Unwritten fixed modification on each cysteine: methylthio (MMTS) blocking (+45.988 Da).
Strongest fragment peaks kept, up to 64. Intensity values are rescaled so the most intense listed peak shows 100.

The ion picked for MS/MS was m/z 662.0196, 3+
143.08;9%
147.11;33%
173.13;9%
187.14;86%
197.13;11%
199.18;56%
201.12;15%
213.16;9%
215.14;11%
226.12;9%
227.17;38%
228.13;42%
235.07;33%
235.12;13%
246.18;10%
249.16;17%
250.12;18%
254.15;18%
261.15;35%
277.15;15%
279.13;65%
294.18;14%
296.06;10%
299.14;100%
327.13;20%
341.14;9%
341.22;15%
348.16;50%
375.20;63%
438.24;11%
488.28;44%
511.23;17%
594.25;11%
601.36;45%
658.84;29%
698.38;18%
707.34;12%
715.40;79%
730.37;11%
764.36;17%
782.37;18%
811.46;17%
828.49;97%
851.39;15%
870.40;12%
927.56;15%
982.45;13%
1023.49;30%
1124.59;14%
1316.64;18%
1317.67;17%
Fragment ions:
- 147.11: y1
- 173.13: SL-CO internal
- 187.14: TL-CO internal
- 197.13: TL-H2O internal
- 199.18: LL-CO internal
- 201.12: SL internal
- 213.16: VL internal
- 215.14: TL internal
- 227.17: LL internal
- 228.13: LN internal
- 235.07: b2
- 249.16: LY-CO internal
- 261.15: y2
- 277.15: LY internal
- 341.22: LNL internal
- 348.16: b3
- 375.20: y3
- 488.28: y4
- 594.25: b5-H2O
- 601.36: y5
- 698.38: y6-NH3
- 707.34: b6-H2O
- 715.40: y6
- 764.36: b7-H2O
- 782.37: b7
- 811.46: y7-NH3
- 828.49: y7
- 851.39: b8-H2O
- 927.56: y8
Best hit: M(ox)SLYTLGSTSVLNLLNNK, 99%
Calculated monoisotopic mass: 1983.0347 Da
Precursor error: +1.2 ppm
Explained intensity: 66%
Bonds covered: 11 of 17
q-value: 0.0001
From protein: Chitin synthase 3 complex protein CSI2 (CSI2, Q08054)
Precursor neutral mass: 1983.037 Da
Stretches of unproven order: M1-S2, Y4-G7, S8-S10

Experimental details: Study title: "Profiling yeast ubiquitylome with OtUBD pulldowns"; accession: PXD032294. Sample species: Saccharomyces cerevisiae. Sample details: material: whole cell lysate, affinity pulldown eluate; medium: YPD; time: mid-exponential phase. Enzyme: trypsin. Acquisition instrument: Q Exactive.